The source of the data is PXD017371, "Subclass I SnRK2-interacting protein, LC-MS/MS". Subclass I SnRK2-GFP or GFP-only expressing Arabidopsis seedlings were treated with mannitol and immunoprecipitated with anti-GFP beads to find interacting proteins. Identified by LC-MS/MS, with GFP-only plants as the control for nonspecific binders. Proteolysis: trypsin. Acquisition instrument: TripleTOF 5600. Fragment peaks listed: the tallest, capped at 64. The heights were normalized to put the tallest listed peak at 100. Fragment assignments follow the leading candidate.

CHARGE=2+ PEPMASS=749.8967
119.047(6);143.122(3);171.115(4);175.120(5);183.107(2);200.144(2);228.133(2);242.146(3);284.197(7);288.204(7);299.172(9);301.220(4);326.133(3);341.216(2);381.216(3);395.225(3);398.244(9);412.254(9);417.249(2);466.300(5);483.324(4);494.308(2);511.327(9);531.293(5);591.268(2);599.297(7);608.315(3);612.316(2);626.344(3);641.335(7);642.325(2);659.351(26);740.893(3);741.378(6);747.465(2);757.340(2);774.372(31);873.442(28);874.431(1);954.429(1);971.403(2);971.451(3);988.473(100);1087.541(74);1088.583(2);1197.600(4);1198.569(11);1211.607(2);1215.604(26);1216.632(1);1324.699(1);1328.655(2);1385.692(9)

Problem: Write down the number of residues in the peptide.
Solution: Length: 13 residues.

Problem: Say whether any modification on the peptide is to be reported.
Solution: Nope.

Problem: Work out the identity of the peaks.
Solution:
- 171.115: b2
- 175.120: y1
- 228.133: int(QV)
- 284.197: b3
- 288.204: y2
- 299.172: int(GIQ)
- 395.225: b4-17
- 398.244: int(GIQV)
- 412.254: b4
- 417.249: y3
- 511.327: b5
- 531.293: y4
- 599.297: y10-18^2
- 626.344: b6
- 641.335: y5-18
- 642.325: y5-17
- 659.351: y5
- 740.893: precursor-18^2
- 741.378: precursor-17^2
- 757.340: y6-17
- 774.372: y6
- 873.442: y7
- 971.451: y8-17
- 988.473: y8
- 1087.541: y9
- 1197.600: y10-18
- 1198.569: y10-17
- 1211.607: b11
- 1215.604: y10
- 1324.699: b12
- 1328.655: y11
- 1385.692: y12

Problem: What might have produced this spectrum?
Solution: IGIQVDVDQNEIR (0.99)

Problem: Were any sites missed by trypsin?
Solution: Zero missed sites.